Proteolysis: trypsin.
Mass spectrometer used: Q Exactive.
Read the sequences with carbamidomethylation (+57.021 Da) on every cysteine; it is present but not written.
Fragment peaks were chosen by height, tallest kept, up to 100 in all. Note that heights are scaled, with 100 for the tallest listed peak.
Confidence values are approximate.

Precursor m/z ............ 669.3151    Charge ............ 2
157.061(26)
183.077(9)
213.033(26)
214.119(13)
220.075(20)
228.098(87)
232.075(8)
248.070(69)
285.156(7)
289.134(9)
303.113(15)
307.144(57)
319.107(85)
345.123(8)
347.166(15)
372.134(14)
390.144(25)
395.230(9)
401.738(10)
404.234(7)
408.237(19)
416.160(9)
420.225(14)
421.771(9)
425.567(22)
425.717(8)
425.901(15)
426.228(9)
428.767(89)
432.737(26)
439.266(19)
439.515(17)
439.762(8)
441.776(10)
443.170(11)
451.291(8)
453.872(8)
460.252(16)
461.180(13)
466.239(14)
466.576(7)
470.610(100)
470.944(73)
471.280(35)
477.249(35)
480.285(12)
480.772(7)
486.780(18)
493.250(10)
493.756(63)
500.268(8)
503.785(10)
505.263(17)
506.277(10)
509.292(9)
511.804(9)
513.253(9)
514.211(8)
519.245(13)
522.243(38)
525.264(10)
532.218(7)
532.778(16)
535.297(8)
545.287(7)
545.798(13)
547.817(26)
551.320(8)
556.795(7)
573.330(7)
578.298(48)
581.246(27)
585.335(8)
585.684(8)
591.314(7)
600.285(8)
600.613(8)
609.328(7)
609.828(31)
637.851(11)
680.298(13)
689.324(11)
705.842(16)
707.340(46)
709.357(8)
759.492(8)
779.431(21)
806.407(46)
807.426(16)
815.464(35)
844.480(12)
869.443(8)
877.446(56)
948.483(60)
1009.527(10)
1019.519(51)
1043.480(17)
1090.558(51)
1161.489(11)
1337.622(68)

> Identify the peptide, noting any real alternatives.
SCAAAAIDTGLCK
Match confidence: secure, 99%

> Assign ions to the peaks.
y2 at 307.144; y3 at 420.225; y4 at 477.249; y5 at 578.298; y6^2 at 347.166; y7 at 806.407; y8 at 877.446; y9 at 948.483; y10 at 1019.519; y11 at 1090.558; b2 at 248.070; b3 at 319.107; b4 at 390.144; b5 at 461.180; b6 at 532.218; y2-H2O at 289.134; b4-H2O at 372.134; b5-H2O at 443.170; b6-H2O at 514.211; a2 at 220.075; parent at 1337.622; internal-AAA at 214.119; internal-AAAA at 285.156; internal-CAA at 303.113